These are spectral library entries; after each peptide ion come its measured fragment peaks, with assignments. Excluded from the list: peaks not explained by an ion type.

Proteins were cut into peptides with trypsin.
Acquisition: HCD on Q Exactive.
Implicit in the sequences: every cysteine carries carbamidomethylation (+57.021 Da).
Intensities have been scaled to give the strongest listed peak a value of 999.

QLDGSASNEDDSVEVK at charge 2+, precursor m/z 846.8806
1451.612|461 = y14+
1336.576|276 = y13+
1192.531|435 = y11+
1121.500|664 = y10+
1034.463|284 = y9+
920.414|152 = y8+
837.880|999 = precursor-H2O++
791.381|247 = y7+
717.315|148 = y14-H2O++
561.324|174 = y5+
483.223|196 = b5-H2O+
397.175|174 = b4-NH3+
375.223|182 = y3+
357.215|129 = y3-H2O+
340.151|208 = b3-NH3+
246.181|261 = y2+
242.150|552 = b2+
225.123|233 = b2-NH3+
214.155|606 = a2+
147.113|321 = y1+
102.055|141 = imm(E)
Assignment confidence: 99%

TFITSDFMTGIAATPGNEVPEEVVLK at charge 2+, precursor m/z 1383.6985
1955.021|37 = y19+
1823.992|89 = y18+
1722.932|122 = y17+
1665.906|53 = y16+
1552.826|346 = y15+
1481.789|215 = y14+
1410.748|249 = y13+
1309.704|818 = y12+
1285.617|41 = b12+
1267.602|37 = b12-H2O+
1214.581|73 = b11+
1212.651|55 = y11+
1196.568|48 = b11-H2O+
1101.494|92 = b10+
1083.484|125 = b10-H2O+
1044.469|52 = b9+
1041.591|44 = y9+
1026.464|60 = b9-H2O+
943.423|89 = b8+
925.413|88 = b8-H2O+
912.545|117 = y8+
813.475|999 = y7+
812.380|119 = b7+
794.374|131 = b7-H2O+
784.388|38 = a7+
667.372|79 = internal-PEEVVL
665.319|107 = b6+
587.381|59 = y5+
554.285|142 = internal-PEEVV
497.235|131 = internal-PGNEV
463.258|64 = b4+
458.334|76 = y4+
455.214|114 = internal-EVPE
451.182|45 = internal-TSDF
445.246|40 = b4-H2O+
417.199|42 = internal-ITSD
398.168|41 = internal-PGNE
362.207|102 = b3+
359.266|112 = y3+
356.145|68 = internal-PEE
260.197|71 = y2+
249.124|173 = b2+
221.128|71 = a2+
215.139|50 = internal-IT
147.113|54 = y1+
120.081|42 = imm(F)
Assignment confidence: 99%